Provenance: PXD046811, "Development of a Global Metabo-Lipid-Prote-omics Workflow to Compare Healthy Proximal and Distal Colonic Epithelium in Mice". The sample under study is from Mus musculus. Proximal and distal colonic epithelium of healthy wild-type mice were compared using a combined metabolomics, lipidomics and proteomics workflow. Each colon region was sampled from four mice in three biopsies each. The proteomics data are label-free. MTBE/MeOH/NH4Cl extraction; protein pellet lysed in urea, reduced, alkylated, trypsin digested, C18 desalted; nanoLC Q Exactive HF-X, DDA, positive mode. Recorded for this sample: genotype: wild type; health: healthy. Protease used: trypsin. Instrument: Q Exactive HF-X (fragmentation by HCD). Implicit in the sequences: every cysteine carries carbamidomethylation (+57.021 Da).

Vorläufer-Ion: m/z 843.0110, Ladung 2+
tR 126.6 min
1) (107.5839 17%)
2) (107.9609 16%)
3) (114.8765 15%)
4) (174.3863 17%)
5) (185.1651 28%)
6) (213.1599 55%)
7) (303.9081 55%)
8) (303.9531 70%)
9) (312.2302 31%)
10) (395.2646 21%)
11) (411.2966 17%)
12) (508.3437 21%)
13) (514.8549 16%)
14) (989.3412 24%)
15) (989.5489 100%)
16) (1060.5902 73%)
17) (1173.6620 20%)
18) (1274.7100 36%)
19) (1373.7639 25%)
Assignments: 989.5489 is y8 | 1060.5902 is y9 | 213.1599 is b2 | 1274.7100 is y11 | 312.2302 is b3 | 185.1651 is a2 | 395.2646 is int IAPI | 1173.6620 is y10 | 411.2966 is b4
Candidate sequences:
* VLVVTIAPIYWALAR: 90%
PTMs: none | Share of listed intensity explained: 58% | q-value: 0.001 | Measured neutral mass: 1684.007 Da